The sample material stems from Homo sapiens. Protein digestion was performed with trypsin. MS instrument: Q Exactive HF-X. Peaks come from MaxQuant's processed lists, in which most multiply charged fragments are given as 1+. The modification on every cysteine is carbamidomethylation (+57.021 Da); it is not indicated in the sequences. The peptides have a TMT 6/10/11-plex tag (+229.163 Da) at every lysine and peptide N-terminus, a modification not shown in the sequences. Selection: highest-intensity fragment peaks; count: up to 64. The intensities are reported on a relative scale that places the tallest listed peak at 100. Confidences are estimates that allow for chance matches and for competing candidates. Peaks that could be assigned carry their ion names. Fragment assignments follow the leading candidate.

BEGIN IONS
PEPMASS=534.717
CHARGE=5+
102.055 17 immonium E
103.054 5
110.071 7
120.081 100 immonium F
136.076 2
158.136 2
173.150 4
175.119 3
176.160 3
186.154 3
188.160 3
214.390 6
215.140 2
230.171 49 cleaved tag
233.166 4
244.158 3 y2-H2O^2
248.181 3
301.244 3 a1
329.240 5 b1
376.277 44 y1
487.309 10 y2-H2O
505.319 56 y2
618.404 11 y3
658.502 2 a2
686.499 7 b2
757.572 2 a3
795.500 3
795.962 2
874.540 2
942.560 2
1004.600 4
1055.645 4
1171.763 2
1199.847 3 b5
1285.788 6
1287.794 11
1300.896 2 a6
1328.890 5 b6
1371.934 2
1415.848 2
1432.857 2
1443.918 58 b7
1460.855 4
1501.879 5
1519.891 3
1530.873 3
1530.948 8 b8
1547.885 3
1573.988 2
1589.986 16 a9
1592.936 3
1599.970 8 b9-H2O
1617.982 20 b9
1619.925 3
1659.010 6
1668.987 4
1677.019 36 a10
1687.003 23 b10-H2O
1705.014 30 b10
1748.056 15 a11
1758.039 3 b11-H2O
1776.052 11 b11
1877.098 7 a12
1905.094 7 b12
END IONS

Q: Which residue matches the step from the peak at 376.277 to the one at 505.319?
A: Observed 129.042, residue mass 129.043, matched to glutamate (E).

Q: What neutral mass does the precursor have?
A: 2668.549 Da, the result of (m/z minus 1.00728) times 5.

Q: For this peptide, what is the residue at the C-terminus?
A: Lysine, i.e. K.

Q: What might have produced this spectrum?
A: VKVGKEDSSSAEFLEK
Match confidence: secure

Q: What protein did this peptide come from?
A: Sorting nexin-1 (SNX1, Q13596), residues 222 to 237.